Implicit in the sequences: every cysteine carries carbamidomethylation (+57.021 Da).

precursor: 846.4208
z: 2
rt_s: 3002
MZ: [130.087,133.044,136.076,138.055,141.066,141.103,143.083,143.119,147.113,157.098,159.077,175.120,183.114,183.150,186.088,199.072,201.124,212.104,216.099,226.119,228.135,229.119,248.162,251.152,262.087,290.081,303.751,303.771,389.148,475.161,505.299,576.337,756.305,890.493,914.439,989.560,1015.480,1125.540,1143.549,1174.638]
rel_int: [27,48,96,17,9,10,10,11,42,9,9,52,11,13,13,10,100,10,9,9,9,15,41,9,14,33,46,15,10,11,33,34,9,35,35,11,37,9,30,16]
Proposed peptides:
1. DICEGQVNSLAGSITK | very high
Calculated mass: 1690.8196 Da; Mass error: +4.4 ppm; Bonds covered: 9 of 15; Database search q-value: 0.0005; Taxon: Equus caballus; Measured neutral mass: 1690.827 Da; Stretches of unproven order: D1-I2, G5-Q6, N8-L10, G12-I14
Marked peaks:
| m/z | ion |
|---|---|
| 130.087 | y1-NH3 |
| 133.044 | imm(C(cam)) |
| 147.113 | y1 |
| 201.124 | a2 |
| 216.099 | int(AGS) |
| 229.119 | b2 |
| 248.162 | y2 |
| 389.148 | b3 |
| 475.161 | int(CEGQ) |
| 505.299 | y5 |
| 576.337 | y6 |
| 890.493 | y9 |
| 989.560 | y10 |
| 1174.638 | y12 |

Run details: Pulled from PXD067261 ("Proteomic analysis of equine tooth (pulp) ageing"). Organism of origin: Equus caballus. Experimental condition: material: dental pulp of cheek tooth; extract: guanidine hydrochloride extract. enzyme=trypsin. The mass spectrometer was Q Exactive HF.